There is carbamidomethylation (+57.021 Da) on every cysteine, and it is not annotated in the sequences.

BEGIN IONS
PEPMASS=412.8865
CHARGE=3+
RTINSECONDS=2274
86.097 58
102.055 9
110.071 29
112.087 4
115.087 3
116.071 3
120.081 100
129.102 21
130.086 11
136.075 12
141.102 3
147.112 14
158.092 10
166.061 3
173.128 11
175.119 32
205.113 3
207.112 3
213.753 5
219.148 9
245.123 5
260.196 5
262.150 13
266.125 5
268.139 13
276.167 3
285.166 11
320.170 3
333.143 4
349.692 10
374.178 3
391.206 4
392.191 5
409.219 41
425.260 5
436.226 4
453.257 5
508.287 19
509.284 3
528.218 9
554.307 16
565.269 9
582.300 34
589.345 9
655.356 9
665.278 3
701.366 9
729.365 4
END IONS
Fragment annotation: 175.119 y1+, 262.150 y2+, 409.219 y3+, 205.113 y3++, 508.287 y4+, 655.356 y5+, 285.166 b2+, 453.257 b4+, 582.300 b5+, 729.365 b6+, 158.092 y1-NH3+, 245.123 y2-NH3+, 391.206 y3-H2O+, 392.191 y3-NH3+, 268.139 b2-NH3+, 436.226 b4-NH3+, 565.269 b5-NH3+, 425.260 a4+, 554.307 a5+, 102.055 imm E, 112.087 imm R-NH3, 120.081 imm F
Sequence: QRPAEFVFSR (confidence 99%)
Precursor mass error: -2.8 ppm
Cleavages seen: 7 of 9

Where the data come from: Material from Hyphomicrobium sp. MC8b was analysed. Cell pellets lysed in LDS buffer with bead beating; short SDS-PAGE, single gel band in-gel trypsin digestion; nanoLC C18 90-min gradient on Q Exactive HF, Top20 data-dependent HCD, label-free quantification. Sample conditions: strain: MC8b; material: cells; medium: mineral minimal medium; time: exponential phase; genome: PRJEB40967. Peptides were produced with trypsin as the protease. Instrument = Q Exactive HF.